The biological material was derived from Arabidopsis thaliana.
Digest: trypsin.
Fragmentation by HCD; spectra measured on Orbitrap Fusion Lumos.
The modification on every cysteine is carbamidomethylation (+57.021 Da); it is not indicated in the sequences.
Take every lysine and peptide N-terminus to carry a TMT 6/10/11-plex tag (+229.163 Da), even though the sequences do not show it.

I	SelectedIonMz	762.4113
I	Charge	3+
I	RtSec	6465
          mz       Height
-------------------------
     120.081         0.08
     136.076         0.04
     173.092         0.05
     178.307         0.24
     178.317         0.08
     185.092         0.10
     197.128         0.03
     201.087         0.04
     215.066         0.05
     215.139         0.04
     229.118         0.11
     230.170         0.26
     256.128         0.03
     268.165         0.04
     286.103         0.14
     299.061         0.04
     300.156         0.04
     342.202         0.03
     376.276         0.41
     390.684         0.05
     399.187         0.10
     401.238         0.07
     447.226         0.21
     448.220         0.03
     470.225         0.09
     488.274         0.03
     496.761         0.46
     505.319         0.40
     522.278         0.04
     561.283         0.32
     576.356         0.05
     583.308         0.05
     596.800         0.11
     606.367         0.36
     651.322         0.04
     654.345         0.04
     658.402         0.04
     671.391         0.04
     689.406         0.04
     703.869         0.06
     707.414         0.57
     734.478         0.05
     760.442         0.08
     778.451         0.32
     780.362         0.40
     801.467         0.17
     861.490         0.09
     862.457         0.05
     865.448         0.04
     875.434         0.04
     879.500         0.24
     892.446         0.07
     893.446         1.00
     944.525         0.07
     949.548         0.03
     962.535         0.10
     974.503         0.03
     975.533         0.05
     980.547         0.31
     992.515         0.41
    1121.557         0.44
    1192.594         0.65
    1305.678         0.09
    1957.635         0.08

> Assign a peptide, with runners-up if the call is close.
{"YEEELVEAITTATTEK": "99%"}

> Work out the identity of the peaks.
Imm-Y at 136.076 | int TA at 173.092 | int IT-H2O at 197.128 | int EA at 201.087 | int IT at 215.139 | int VE at 229.118 | cleaved tag at 230.170 | int VEA at 300.156 | int ELV at 342.202 | y1+ at 376.276 | y2+ at 505.319 | b2+ at 522.278 | y3+ at 606.367 | b3+ at 651.322 | y4-H2O+ at 689.406 | y4+ at 707.414 | y5-H2O+ at 760.442 | y5+ at 778.451 | b4+ at 780.362 | y6-H2O+ at 861.490 | a5+ at 865.448 | b5-H2O+ at 875.434 | y6+ at 879.500 | b5+ at 893.446 | y7-H2O+ at 962.535 | b6-H2O+ at 974.503 | y7+ at 980.547 | b6+ at 992.515 | b7+ at 1121.557 | b8+ at 1192.594 | b9+ at 1305.678

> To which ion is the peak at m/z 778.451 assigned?
The identity of the m/z 778.451 peak is y5+: the last 5 residues (ATTEK), charge 1+.

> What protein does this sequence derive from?
Pyruvate decarboxylase 1 (PDC1, O82647), residues 554 to 569; it is shared, with other genes numbering 1.

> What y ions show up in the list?
y1, y2, y3, y4, y5, y6 and y7.